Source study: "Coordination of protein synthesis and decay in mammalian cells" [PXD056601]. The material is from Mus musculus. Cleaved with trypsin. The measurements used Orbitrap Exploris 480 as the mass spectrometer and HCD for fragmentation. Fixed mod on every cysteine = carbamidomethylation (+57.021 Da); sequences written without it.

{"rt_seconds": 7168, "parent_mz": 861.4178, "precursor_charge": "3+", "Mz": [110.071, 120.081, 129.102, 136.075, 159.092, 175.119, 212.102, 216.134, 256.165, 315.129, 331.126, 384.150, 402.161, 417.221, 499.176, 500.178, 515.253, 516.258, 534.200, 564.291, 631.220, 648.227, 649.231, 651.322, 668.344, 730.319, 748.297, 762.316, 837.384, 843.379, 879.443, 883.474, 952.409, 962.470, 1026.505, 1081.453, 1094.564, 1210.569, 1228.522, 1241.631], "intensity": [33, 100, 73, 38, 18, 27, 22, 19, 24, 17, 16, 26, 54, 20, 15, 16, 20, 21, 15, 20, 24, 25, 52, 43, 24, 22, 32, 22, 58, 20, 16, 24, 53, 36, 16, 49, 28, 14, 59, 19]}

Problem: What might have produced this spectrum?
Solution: SKPPVCTLPNFLFEDGESFGQGR
Assignment confidence: very strong

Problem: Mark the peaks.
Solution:
m/z 120.081: immonium F
m/z 1228.522: y11
m/z 837.384: y8
m/z 952.409: y9
m/z 1081.453: y10
m/z 651.322: y6
m/z 1094.564: b10
m/z 175.119: y1
m/z 668.344: int PPVCTL
m/z 883.474: b8
m/z 212.102: int PN
m/z 417.221: y4
m/z 564.291: y5
m/z 216.134: b2
m/z 1241.631: b11

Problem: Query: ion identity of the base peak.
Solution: m/z 120.081, ion immonium F, the immonium ion of phenylalanine.

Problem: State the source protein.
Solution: TBC domain-containing protein kinase-like protein (Tbck, Q8BM85), residues 348 to 370.

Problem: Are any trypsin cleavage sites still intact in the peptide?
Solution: It has none.